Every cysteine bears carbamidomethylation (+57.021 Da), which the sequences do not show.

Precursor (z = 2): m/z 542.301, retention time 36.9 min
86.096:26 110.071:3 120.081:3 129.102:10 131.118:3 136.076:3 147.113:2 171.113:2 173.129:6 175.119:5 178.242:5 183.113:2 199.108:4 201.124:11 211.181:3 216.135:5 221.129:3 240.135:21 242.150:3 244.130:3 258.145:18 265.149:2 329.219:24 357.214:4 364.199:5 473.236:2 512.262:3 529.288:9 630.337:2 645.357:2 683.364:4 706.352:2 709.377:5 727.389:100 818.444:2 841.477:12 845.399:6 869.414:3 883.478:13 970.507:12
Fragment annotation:
mz,ion
175.12,y(1)
529.29,y(4)
630.34,y(5)
727.39,y(6)
364.20,y(6) 2+
883.48,y(8)
970.51,y(9)
201.12,b(2)
258.15,b(3)
357.21,b(4)
512.26,y(4)-NH3
709.38,y(6)-H2O
183.11,b(2)-H2O
240.14,b(3)-H2O
173.13,a(2)
329.22,a(4)
171.11,int(PT-CO)
199.11,int(PT)
244.13,int(SGV)
86.10,immonium L/I
Sequence: ISGVPTPWAR
Probability: 0.99
Modifications: none | Formula: C50H78N14O13 | Calculated mass: 1082.5873 Da | Share of listed intensity explained: 77% | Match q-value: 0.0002 | Protein: Uncharacterized protein (CUB97_09340, A0A2M8MB08) | Residues the ladder does not order: P7-A9

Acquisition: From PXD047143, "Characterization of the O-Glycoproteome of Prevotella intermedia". Sampled organism(s): Prevotella intermedia ATCC 25611 = DSM 20706. Sample conditions: strain: ATCC 25611. enzyme=trypsin. Peptides were fragmented with HCD and the spectra were recorded on Orbitrap Fusion Lumos.